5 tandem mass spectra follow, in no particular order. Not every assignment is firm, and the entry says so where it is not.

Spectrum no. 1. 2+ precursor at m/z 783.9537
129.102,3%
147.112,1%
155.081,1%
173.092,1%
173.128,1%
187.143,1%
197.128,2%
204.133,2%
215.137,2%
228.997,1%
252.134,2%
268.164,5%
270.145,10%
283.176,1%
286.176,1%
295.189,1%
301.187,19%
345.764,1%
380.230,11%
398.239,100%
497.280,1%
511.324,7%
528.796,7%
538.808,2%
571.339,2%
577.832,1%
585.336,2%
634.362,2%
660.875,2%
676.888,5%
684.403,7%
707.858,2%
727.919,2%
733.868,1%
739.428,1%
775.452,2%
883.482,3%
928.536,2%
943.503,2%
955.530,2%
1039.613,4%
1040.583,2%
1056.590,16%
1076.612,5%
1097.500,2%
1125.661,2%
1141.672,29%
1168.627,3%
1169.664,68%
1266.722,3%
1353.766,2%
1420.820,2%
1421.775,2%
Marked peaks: 398.24 is y4; 1169.66 is b10; 1141.67 is a10; 301.19 is y3; 1056.59 is b9; 380.23 is y4-H2O; 528.80 is b9²⁺; 511.32 is y5; 684.40 is b6; 268.16 is b3-H2O; 676.89 is y12²⁺; 1039.61 is y9; 1266.72 is b11; 129.10 is y1-H2O; 197.13 is b2-H2O; 928.54 is b8; 252.13 is int. PPG; 585.34 is b10²⁺; 215.14 is b2; 204.13 is y2; 283.18 is y3-H2O; 187.14 is a2; 286.18 is b3; 147.11 is y1; 173.09 is int. TA; 155.08 is int. PG
Match: LTALERPFQLPPGK
P(correct): 99%
Alternatives: none in contention
Elemental formula: C73H119N19O19
Protein match: Cilia- and flagella-associated protein 119 (CFAP119, A1A4V9)

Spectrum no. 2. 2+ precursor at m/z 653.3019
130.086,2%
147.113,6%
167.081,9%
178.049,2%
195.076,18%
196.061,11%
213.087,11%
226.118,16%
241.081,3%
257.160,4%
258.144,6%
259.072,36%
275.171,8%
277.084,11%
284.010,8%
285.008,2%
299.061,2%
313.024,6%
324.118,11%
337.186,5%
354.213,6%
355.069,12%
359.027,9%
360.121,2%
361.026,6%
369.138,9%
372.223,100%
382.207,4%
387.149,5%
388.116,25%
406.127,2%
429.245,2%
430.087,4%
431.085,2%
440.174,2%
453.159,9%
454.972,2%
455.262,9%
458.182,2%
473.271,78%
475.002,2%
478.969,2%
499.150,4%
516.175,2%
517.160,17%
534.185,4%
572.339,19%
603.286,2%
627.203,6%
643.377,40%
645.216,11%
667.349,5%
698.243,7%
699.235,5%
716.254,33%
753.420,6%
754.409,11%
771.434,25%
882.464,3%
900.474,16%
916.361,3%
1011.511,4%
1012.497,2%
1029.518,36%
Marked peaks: 372.22 is y3; 473.27 is y4; 643.38 is y6; 1029.52 is y9; 259.07 is b2-H2O; 716.25 is b6-H2O; 388.12 is b3-H2O; 771.43 is y7; 572.34 is y5; 517.16 is b4-H2O; 226.12 is int. PQ; 900.47 is y8; 213.09 is b2-CH4SO; 645.22 is b5-H2O; 277.08 is b2; 754.41 is y7-NH3; 455.26 is y4-H2O; 369.14 is int. EEQ-H2O; 275.17 is y2; 258.14 is y2-NH3; 147.11 is y1; 753.42 is y7-H2O; 354.21 is y3-H2O; 387.15 is int. EEQ; 1011.51 is y9-H2O; 257.16 is y2-H2O; 534.19 is int. M(ox)EEQ; 882.46 is y8-H2O; 916.36 is b8-H2O; 406.13 is b3; 130.09 is y1-NH3; 1012.50 is y9-NH3
Match: EM(ox)EEQAVTPQK
P(correct): 99%
Alternatives: none in contention
Elemental formula: C53H88N14O22S
Protein match: Cilia- and flagella-associated protein 119 (CFAP119, A1A4V9)

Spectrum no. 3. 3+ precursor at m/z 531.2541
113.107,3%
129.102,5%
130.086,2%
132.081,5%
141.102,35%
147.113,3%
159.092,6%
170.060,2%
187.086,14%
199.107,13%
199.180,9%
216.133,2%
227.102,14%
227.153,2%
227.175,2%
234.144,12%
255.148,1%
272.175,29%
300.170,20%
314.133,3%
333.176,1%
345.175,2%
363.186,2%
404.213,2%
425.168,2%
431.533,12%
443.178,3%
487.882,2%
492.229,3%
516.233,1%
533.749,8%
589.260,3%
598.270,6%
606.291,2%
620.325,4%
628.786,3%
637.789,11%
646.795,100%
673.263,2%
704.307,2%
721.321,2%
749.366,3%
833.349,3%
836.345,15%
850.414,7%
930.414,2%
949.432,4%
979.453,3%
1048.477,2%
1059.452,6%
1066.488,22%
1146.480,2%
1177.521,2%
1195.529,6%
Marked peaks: 646.80 is y11²⁺; 272.18 is a2; 1066.49 is y9; 300.17 is b2; 227.10 is int. PE; 199.11 is int. PE-CO; 431.53 is y11³⁺; 234.14 is y2; 637.79 is y11-H2O²⁺; 533.75 is y9²⁺; 850.41 is y7; 598.27 is y10²⁺; 1195.53 is y10; 159.09 is Imm-W; 129.10 is y1-H2O; 620.33 is y5; 147.11 is y1; 589.26 is y10-H2O²⁺; 979.45 is y8; 314.13 is int. PES; 443.18 is int. PESE; 492.23 is y4; 749.37 is y6; 1048.48 is y9-H2O; 363.19 is y3; 1177.52 is y10-H2O; 130.09 is y1-NH3; 216.13 is y2-H2O; 673.26 is int. PESETE; 345.18 is y3-H2O; 516.23 is int. EKEE
Match: LWPESETEKEESK
P(correct): 99%
Alternatives: none in contention
Elemental formula: C69H106N16O27
Protein match: Cilia- and flagella-associated protein 119 (CFAP119, A1A4V9)

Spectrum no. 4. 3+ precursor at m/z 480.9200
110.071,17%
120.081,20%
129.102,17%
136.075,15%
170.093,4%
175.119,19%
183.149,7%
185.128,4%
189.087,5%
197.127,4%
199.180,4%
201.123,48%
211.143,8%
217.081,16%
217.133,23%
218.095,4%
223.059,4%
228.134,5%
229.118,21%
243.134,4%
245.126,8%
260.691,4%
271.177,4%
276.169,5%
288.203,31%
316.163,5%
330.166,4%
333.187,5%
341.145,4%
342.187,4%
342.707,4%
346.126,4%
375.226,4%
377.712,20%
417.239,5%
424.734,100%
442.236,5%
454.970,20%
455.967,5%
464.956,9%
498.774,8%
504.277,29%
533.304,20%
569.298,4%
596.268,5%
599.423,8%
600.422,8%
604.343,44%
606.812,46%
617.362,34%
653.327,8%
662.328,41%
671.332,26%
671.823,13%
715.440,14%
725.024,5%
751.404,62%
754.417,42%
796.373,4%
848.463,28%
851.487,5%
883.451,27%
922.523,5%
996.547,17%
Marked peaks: 606.81 is y10²⁺; 754.42 is y6; 662.33 is y11-NH3²⁺; 617.36 is y5; 288.20 is y2; 504.28 is y4; 883.45 is y7; 377.71 is y6²⁺; 175.12 is y1; 996.55 is y8; 110.07 is Imm-H; 498.77 is y8²⁺; 417.24 is y3; 228.13 is b2; 442.24 is y7²⁺; 330.17 is int. SEL; 271.18 is y2-NH3
Match: VQSELEHLSELR via the M+1 peak
P(correct): 65%
Alternatives: VQ(deam)SELEHLSELR [25%]
Protein match: Cilia- and flagella-associated protein 119 (CFAP119, A1A4V9)

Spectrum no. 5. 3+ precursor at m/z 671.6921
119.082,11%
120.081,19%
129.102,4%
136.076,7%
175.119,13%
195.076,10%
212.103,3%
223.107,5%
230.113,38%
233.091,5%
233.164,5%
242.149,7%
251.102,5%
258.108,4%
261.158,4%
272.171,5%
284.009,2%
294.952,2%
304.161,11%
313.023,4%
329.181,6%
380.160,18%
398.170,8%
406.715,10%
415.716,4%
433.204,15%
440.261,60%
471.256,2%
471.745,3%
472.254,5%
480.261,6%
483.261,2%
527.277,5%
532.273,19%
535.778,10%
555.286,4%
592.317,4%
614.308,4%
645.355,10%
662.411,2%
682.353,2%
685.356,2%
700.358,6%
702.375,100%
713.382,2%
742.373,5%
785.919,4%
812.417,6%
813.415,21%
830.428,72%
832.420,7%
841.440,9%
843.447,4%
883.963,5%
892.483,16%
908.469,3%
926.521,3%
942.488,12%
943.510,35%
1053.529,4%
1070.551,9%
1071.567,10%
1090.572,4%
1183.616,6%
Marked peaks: 702.38 is y6; 830.43 is y7; 230.11 is b2; 943.51 is y8; 813.42 is y7-NH3; 532.27 is y4; 892.48 is y15²⁺; 433.20 is y3; 175.12 is y1; 942.49 is b8; 304.16 is y2; 535.78 is b9²⁺; 645.36 is y5; 406.72 is y7-H2O²⁺; 1071.57 is y9; 1070.55 is b9; 242.15 is int. QL; 329.18 is b3; 812.42 is y7-H2O; 1183.62 is b10; 700.36 is b6; 883.96 is y15-NH3²⁺; 785.92 is y13²⁺; 258.11 is int. EQ; 415.72 is y7²⁺; 1053.53 is b9-NH3; 592.32 is b10²⁺; 212.10 is b2-H2O; 471.75 is b8²⁺; 471.26 is int. VNKE; 685.36 is y6-NH3; 682.35 is b6-H2O
Match: TQVNKELEQLQGLVEER
P(correct): 99%
Alternatives: none in contention
Elemental formula: C85H145N25O31
Protein match: Cilia- and flagella-associated protein 119 (CFAP119, A1A4V9)

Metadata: Sample: Homo sapiens. Peptides were generated by digestion with trypsin. Fragmentation by HCD.